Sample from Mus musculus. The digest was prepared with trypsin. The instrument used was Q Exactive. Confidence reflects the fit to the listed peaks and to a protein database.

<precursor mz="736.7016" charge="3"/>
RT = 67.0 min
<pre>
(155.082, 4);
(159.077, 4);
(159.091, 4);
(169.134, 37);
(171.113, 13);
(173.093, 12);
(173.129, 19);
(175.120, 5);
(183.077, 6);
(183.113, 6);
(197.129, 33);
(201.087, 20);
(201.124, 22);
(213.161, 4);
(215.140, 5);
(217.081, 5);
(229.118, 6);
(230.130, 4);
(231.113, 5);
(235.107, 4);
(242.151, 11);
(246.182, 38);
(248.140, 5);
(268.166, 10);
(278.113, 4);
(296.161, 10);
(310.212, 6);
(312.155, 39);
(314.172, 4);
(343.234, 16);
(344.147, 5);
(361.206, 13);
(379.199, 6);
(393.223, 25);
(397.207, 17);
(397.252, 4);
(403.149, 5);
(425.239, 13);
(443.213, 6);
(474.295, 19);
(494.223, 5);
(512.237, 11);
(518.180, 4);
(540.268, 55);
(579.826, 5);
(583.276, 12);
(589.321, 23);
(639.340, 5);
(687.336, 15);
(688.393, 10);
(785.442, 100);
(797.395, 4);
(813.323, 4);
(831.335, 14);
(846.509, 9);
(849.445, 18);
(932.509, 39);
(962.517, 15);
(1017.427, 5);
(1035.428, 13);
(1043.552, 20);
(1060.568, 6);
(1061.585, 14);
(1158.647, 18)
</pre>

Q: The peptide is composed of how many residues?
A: 20 amino acid residues.

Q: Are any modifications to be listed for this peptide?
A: None to report.

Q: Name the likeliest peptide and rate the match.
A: EALTDADDFGLQFPVDLDVK
Confidence: confident, 99%

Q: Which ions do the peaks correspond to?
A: internal PV-CO at 169.134 | internal GL at 171.113 | a2 at 173.093 | b2-H2O at 183.077 | internal PV at 197.129 | b2 at 201.087 | internal DL-CO at 201.124 | internal LT at 215.140 | internal TD at 217.081 | internal DL at 229.118 | internal LQ at 242.151 | y2 at 246.182 | b3-H2O at 296.161 | internal PVD at 312.155 | b3 at 314.172 | internal DLD at 344.147 | y3 at 361.206 | y7++ at 393.223 | b4-H2O at 397.207 | internal TDAD at 403.149 | internal PVDL at 425.239 | internal VDLD at 443.213 | y4 at 474.295 | b5-H2O at 512.237 | internal PVDLD at 540.268 | b6-H2O at 583.276 | y5 at 589.321 | internal PVDLDV at 639.340 | y6 at 688.393 | y7 at 785.442 | b8-H2O at 813.323 | b8 at 831.335 | y8 at 932.509 | b10-H2O at 1017.427 | b10 at 1035.428 | y9-NH3 at 1043.552 | y9 at 1060.568

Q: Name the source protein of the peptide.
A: Phospholipid scramblase 3 (Plscr3, Q9JIZ9), residues 247 to 266.